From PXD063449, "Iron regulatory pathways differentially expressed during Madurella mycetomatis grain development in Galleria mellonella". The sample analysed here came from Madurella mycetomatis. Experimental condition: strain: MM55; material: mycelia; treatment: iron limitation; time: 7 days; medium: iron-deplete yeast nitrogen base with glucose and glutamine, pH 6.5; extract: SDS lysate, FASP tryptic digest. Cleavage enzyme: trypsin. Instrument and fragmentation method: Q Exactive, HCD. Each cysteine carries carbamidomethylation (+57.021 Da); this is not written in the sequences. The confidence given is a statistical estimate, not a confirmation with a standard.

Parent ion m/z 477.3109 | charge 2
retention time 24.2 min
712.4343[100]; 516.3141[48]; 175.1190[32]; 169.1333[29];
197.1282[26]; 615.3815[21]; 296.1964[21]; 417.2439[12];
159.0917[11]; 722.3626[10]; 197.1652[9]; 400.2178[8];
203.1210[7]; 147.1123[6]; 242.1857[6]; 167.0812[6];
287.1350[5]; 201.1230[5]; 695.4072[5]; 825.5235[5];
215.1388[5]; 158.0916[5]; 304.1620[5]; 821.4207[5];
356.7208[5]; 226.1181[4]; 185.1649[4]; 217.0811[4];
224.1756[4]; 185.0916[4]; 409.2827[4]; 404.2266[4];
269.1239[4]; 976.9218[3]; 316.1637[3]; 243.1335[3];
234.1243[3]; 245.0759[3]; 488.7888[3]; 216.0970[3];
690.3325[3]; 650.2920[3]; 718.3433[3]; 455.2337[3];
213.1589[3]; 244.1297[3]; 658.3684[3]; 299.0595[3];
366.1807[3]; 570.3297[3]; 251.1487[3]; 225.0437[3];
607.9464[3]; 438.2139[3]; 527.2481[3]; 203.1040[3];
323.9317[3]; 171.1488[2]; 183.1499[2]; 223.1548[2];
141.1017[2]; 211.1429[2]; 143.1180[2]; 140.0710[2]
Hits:
* KIPVVIER [near certain]
Modified residues: none
Formula: C44H80N12O11
Monoisotopic mass: 952.6070 Da
Mass error: +0.3 ppm
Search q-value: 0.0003
From protein: eIF-2-alpha kinase activator GCN1 (MMYC01_202657, A0A175WD14)
Protein positions: 1316-1323
Observed mass: 952.607 Da
Residues whose order the peaks leave open: none
Ion assignments:
175.1190,y1 +R
304.1620,y2 +E
417.2439,y3 +I
516.3141,y4 +V
615.3815,y5 +V
712.4343,y6 +P
356.7208,y6++
825.5235,y7 +I
242.1857,b2 +KI
158.0916,y1-NH3
287.1350,y2-NH3
400.2178,y3-NH3
695.4072,y6-NH3
224.1756,b2-H2O
211.1429,b4-NH3++
169.1333,int(PV-CO)
185.1649,int(VI-CO)
197.1282,int(PV)
213.1589,int(VI)
215.1388,int(IE-CO)
243.1335,int(IE)
296.1964,int(PVV)
409.2827,int(IPVV)